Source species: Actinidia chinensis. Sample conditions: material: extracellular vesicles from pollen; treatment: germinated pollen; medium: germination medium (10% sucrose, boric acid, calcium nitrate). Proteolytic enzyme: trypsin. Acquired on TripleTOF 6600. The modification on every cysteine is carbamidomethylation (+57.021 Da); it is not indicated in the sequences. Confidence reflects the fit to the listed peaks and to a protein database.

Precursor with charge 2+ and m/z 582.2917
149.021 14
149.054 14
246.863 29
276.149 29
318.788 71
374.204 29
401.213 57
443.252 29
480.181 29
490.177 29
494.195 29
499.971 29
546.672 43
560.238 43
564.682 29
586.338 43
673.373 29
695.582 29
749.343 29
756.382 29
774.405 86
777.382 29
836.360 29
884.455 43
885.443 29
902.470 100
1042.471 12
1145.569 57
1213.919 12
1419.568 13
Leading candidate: NFQTSGKPER 0.99
Formula: C49H78N16O17; Mass error: -3.6 ppm; Explained intensity: 43%; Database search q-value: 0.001; Organism: Actinidia chinensis; Stretches of unproven order: N1-F2, G6-K7, P8-R10
Interpreted peaks:
401.213 y3
586.338 y5
673.373 y6
774.405 y7
902.470 y8
884.455 y8-18
885.443 y8-17
560.238 b5-18
374.204 internal-TSGK